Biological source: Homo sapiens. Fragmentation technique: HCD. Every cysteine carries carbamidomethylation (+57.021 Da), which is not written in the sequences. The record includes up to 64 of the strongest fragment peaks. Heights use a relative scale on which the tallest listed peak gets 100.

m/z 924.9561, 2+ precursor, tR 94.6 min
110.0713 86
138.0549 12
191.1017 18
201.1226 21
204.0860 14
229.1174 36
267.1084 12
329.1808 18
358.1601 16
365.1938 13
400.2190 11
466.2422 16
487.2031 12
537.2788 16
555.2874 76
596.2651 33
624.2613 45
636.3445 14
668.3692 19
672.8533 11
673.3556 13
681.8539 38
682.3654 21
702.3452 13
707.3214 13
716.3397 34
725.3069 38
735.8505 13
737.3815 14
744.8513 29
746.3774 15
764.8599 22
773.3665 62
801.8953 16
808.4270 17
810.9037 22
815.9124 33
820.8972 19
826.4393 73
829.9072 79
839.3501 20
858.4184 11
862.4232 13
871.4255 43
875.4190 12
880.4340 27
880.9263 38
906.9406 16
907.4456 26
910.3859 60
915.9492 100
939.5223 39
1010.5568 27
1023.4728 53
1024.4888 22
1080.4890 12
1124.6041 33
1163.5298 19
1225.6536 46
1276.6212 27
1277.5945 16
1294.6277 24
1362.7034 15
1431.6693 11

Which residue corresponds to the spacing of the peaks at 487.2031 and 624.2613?
The separation is 137.0582, consistent with histidine (H) at residue mass 137.0589.

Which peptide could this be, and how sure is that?
VEEEHTNAIGTLHGGLTA (confidence 99%)

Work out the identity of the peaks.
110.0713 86 imm(H)
138.0549 12 n/a
191.1017 18 y2
201.1226 21 a2
204.0860 14 n/a
229.1174 36 b2
267.1084 12 EH internal
329.1808 18 GGLT internal
358.1601 16 b3
365.1938 13 LHGG internal
400.2190 11 y5-H2O
466.2422 16 n/a
487.2031 12 b4
537.2788 16 y6-H2O
555.2874 76 y6
596.2651 33 a5
624.2613 45 b5
636.3445 14 n/a
668.3692 19 y7
672.8533 11 y14-H2O^2
673.3556 13 y14-H2O^2+i
681.8539 38 y14^2
682.3654 21 n/a
702.3452 13 n/a
707.3214 13 n/a
716.3397 34 b13^2
725.3069 38 b6
735.8505 13 b14-H2O^2
737.3815 14 y15-H2O^2
744.8513 29 b14^2
746.3774 15 y15^2
764.8599 22 b15-NH3^2
773.3665 62 b15^2
801.8953 16 y16-H2O^2
808.4270 17 y9-H2O
810.9037 22 y16^2
815.9124 33 n/a
820.8972 19 b16-H2O^2
826.4393 73 y9
829.9072 79 b16^2
839.3501 20 b7
858.4184 11 n/a
862.4232 13 n/a
871.4255 43 b17-H2O^2
875.4190 12 y17^2
880.4340 27 b17^2
880.9263 38 n/a
906.9406 16 n/a
907.4456 26 n/a
910.3859 60 b8
915.9492 100 p-H2O^2
939.5223 39 y10
1010.5568 27 y11
1023.4728 53 b9
1024.4888 22 n/a
1080.4890 12 b10
1124.6041 33 y12
1163.5298 19 b11-H2O
1225.6536 46 y13
1276.6212 27 b12-H2O
1277.5945 16 b12-NH3
1294.6277 24 b12
1362.7034 15 y14
1431.6693 11 b13

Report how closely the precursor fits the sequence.
Expected m/z 924.9580; deviation -2.0 ppm.

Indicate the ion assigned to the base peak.
m/z 915.9492, ion p-H2O^2, the whole peptide after loss of water.

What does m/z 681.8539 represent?
m/z 681.8539 represents y14^2, namely the last 14 residues (HTNAIGTLHGGLTA), charge 2+.